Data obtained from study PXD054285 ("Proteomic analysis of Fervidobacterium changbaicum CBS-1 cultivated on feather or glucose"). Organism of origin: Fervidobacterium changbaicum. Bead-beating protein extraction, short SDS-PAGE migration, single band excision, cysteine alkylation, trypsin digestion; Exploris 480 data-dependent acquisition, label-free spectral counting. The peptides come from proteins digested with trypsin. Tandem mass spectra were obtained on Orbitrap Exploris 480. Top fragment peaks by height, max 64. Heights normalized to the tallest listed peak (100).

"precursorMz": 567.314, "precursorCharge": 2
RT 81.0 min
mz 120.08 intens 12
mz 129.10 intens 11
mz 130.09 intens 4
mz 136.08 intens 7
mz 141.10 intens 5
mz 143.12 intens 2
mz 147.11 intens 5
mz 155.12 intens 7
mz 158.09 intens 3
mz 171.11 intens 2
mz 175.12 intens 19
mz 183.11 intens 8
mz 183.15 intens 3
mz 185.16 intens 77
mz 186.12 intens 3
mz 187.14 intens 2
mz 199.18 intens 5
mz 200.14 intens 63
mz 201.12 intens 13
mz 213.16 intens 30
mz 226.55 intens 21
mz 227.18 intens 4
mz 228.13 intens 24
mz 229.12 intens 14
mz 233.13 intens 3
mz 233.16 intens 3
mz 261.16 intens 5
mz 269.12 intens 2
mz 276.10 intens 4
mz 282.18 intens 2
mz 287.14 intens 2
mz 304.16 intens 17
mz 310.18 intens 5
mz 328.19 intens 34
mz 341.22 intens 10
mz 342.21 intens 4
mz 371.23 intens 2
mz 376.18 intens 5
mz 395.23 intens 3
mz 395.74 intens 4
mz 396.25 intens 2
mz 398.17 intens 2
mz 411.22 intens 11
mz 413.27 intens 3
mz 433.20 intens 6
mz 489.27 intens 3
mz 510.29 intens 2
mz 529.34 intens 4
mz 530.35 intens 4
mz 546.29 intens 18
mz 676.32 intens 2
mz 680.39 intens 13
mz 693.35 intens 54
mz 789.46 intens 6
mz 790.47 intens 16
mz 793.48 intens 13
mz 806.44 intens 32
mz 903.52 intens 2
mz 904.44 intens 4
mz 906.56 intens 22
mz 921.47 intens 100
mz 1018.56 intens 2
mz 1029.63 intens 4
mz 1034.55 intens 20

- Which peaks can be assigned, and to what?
  175.12	y1
304.16	y2
433.20	y3
546.29	y4
693.35	y5
806.44	y6
921.47	y7
1034.55	y8
213.16	b2
328.19	b3
158.09	y1-17
287.14	y2-17
676.32	y5-17
904.44	y7-17
310.18	b3-18
185.16	a2
201.12	internal LD-28
229.12	internal LD
233.16	internal IF-28
261.16	internal IF
376.18	internal DIF
489.27	internal LDIF
120.08	immonium F

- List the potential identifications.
  1) VLDIFLEER | 0.99
Probable second peptide in the scan: NILLLGVTYK [z=2] - y1 147.11, b2 228.13, b3 341.22, y3 411.22, y6 680.39, y7 793.48, y8 906.56